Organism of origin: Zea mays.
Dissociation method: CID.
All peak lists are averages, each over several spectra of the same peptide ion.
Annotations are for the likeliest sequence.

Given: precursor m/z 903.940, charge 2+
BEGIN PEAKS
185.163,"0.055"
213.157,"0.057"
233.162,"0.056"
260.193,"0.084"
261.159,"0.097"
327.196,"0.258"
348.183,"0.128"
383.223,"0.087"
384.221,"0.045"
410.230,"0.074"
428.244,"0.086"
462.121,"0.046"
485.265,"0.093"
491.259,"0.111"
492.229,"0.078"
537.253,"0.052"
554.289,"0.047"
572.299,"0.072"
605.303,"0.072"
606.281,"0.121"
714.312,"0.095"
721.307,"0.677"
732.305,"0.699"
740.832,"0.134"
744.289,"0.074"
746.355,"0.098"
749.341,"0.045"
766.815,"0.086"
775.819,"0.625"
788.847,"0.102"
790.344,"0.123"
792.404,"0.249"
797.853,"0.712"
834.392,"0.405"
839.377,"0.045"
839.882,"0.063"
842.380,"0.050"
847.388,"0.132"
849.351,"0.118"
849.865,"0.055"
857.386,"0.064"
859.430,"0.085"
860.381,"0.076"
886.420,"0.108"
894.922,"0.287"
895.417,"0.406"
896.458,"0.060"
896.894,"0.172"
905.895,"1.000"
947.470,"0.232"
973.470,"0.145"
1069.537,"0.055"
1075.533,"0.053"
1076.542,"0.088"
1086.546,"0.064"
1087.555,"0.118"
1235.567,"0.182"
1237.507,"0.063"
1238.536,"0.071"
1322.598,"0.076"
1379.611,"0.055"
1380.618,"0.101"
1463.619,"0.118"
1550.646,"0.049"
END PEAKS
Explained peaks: 260.19 y2; 491.26 y4; 606.28 y5; 721.31 y6; 834.39 y7; 947.47 y8; 1075.53 y9; 1235.57 y10; 1322.60 y11; 1379.61 y12; 740.83 y13++; 797.85 y14++; 847.39 y15++; 213.16 b2; 327.20 b3; 428.24 b4; 485.27 b5; 572.30 b6; 860.38 b8; 973.47 b9; 1086.55 b10; 1463.62 y13-NH3; 788.85 y14-H2O++; 410.23 b4-H2O; 554.29 b6-H2O; 714.31 b7-H2O; 842.38 b8-H2O; 185.16 a2; 894.92 precursor-H2O++; 895.42 precursor-NH3++; 462.12 internal-DDC[Carbamidomethyl]A
Peptide: IVNTGSC[Carbamidomethyl]QLIDDC[Carbamidomethyl]ALK [near certain, 99%]
Mods: carbamidomethylation on C7 and carbamidomethylation on C13; Chemical formula: C74H127N21O27S2; Explained intensity: 51%; Order taken from the database: C13-A14, L15-K16